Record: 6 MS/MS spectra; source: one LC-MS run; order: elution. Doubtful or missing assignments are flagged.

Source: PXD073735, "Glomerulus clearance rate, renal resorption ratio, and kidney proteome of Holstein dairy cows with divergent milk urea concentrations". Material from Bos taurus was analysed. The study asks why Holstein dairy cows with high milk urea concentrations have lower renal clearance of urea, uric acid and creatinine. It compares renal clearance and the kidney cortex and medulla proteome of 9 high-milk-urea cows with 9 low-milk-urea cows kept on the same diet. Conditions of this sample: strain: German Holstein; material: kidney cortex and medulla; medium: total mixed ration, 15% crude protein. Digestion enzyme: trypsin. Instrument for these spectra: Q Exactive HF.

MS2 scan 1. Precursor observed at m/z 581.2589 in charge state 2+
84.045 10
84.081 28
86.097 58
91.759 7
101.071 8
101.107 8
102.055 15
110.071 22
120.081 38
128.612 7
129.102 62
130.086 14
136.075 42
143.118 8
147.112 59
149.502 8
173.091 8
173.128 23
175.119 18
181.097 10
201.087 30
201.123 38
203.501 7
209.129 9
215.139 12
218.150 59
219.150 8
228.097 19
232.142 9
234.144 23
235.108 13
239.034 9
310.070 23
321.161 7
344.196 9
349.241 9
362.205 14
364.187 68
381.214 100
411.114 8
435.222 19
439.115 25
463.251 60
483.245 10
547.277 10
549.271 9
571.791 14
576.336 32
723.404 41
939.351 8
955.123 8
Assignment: SC[Trioxidation]AEFLTQSK, 90%
Bonds covered: 8 of 9 | Neutral mass: 1160.503 Da
Identified fragments: 84.045 = imm. E-H2O; 84.081 = imm. K-NH3; 86.097 = imm. L/I; 101.071 = imm. Q; 101.107 = imm. K; 102.055 = imm. E; 120.081 = imm. F; 129.102 = y1-H2O; 130.086 = y1-NH3; 147.112 = y1; 234.144 = y2; 239.034 = b2; 310.070 = b3; 344.196 = y3-H2O; 362.205 = y3; 439.115 = b4; 463.251 = y4; 576.336 = y5; 723.404 = y6

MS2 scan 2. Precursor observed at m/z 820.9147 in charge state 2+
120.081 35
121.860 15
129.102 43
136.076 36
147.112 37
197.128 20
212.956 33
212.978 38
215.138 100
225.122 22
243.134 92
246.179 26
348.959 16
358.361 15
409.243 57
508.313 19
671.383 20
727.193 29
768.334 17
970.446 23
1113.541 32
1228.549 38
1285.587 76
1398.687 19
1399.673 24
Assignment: EIIGN[Deamidated]GEQQYVYVK, 95%
Bonds covered: 8 of 13 | Neutral mass: 1639.815 Da
Identified fragments: 129.102 = y1-H2O; 136.076 = imm. Y; 147.112 = y1; 215.138 = a2; 225.122 = b2-H2O; 243.134 = b2; 246.179 = y2; 409.243 = y3; 508.313 = y4; 671.383 = y5; 970.446 = b9; 1113.541 = y9; 1285.587 = y11; 1398.687 = y12

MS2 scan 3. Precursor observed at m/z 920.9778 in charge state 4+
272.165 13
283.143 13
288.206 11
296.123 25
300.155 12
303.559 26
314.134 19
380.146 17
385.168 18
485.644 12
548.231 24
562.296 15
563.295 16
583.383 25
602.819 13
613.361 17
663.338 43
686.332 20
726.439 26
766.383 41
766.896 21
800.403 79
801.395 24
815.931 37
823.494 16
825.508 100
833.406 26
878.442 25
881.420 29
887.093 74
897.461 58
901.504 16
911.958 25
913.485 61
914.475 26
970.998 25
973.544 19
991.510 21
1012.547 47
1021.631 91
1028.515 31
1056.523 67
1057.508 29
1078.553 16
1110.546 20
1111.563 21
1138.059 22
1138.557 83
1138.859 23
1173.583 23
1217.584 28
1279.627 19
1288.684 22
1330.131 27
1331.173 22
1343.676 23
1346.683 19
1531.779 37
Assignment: IEKLELVPVPESAYGNFYVGDAYLVLHTTQASR as its M+1 isotope, 70%; else IEKLELVPVPESAYGN[Deamidated]FYVGDAYLVLHTTQASR, 10%
Neutral mass: 3679.882 Da (M+1 peak)
Identified fragments (best match): 296.123 = PES-H2O internal; 314.134 = PES internal; 385.168 = PESA internal; 548.231 = PESAY internal; 562.296 = y5; 563.295 = y5 isotope; 613.361 = b5; 663.338 = y6; 726.439 = b6; 766.383 = y14++; 800.403 = y7; 815.931 = y15++; 825.508 = b7; 887.093 = y24+++; 897.461 = y16++; 913.485 = y8; 970.998 = y17++; 1012.547 = y9; 1021.631 = b9; 1056.523 = y19++; 1138.059 = y20++; 1138.557 = y20++ isotope; 1173.583 = y21++; 1288.684 = y11; 1330.131 = y24++; 1531.779 = y14

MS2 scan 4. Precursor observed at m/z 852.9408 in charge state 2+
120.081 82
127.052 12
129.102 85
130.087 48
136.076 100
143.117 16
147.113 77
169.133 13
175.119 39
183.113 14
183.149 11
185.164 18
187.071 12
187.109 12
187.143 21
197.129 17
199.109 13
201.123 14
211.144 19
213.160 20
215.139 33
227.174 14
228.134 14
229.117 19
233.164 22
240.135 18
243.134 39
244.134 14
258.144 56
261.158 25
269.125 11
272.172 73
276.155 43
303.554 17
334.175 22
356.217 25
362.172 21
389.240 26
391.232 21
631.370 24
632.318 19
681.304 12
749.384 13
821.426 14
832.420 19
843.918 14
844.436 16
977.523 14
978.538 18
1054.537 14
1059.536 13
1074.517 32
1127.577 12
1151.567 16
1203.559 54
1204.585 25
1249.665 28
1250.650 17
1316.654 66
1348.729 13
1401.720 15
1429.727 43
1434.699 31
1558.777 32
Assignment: [Formyl]-IGYLNDRVDELLEK, 85%
Bonds covered: 7 of 13 | Neutral mass: 1703.867 Da
Identified fragments: 129.102 = y1-H2O; 130.087 = y1-NH3; 136.076 = imm. Y; 147.113 = y1; 199.109 = b2; 258.144 = y2-H2O; 276.155 = y2; 334.175 = a3; 356.217 = ELL internal; 362.172 = b3; 389.240 = y3; 631.370 = y5; 844.436 = precursor-NH3++; 1074.517 = b9; 1203.559 = b10; 1316.654 = b11; 1429.727 = b12; 1558.777 = b13

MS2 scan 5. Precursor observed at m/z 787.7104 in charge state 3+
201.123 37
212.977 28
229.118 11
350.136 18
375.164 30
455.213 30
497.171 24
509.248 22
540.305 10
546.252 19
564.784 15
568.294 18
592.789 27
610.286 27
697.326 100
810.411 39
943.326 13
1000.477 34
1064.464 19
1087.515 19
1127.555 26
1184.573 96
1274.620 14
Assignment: SDFM[Oxidation]LPDLELPSW[Trp->Kynurenin]LSTGNYR, 90%
Bonds covered: 8 of 19 | Neutral mass: 2360.109 Da
Identified fragments: 201.123 = LS internal; 229.118 = DL internal; 350.136 = b3; 375.164 = PSW[Trp->Kynurenin] internal; 455.213 = PDLE internal; 497.171 = b4; 509.248 = y4; 592.789 = y10++; 697.326 = y6; 810.411 = y7; 1064.464 = b9; 1087.515 = y9; 1184.573 = y10

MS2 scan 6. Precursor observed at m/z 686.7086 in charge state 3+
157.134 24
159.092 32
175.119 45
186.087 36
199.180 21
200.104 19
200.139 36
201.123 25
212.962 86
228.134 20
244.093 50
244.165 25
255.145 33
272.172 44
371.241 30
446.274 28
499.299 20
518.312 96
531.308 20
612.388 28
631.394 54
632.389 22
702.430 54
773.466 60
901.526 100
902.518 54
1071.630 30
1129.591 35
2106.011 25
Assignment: DQTAALLDSAGLGAAALFVPR as its M+1 isotope, 99%
Bonds covered: 10 of 20 | Neutral mass: 2057.104 Da (M+1 peak)
Identified fragments: 175.119 = y1; 200.104 = GAA internal; 228.134 = GLG internal; 244.093 = b2; 255.145 = y2-NH3; 272.172 = y2; 371.241 = y3; 499.299 = y10-NH3++; 518.312 = y4; 631.394 = y5; 702.430 = y6; 773.466 = y7; 901.526 = y9; 1071.630 = y11